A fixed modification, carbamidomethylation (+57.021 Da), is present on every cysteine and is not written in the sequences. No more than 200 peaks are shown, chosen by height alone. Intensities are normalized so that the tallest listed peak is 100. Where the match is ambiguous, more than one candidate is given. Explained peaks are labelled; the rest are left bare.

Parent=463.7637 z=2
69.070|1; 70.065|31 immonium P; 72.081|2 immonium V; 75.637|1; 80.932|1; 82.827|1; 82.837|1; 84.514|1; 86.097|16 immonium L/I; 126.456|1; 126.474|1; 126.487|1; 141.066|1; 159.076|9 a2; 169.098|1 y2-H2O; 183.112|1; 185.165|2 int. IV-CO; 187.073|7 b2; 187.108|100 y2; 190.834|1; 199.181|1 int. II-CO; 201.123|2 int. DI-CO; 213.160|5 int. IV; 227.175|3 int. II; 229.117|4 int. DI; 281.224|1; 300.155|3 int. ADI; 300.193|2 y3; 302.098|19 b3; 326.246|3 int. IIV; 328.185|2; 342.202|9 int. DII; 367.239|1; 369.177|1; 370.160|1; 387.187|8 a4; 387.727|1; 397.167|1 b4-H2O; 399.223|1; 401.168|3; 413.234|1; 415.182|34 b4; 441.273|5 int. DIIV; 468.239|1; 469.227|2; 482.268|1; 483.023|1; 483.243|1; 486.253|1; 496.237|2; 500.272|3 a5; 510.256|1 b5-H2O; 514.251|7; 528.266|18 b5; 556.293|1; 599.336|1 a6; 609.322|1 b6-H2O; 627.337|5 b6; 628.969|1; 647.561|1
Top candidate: DADIIVIPA
ID confidence: 0.99
Modifications: none
Chemical formula: C42H71N9O14
Calculated mass: 925.5120 Da
Error: +0.9 ppm
Share of listed intensity explained: 91%
Bond coverage: 6 of 8
Taxon: Sordaria macrospora
Measured neutral mass: 925.513 Da
Peptide ends: one end was not made by the enzyme

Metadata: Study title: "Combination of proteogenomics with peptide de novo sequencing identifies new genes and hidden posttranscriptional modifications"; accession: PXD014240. The material is from Sordaria macrospora. Enzymatic digestion was performed using trypsin.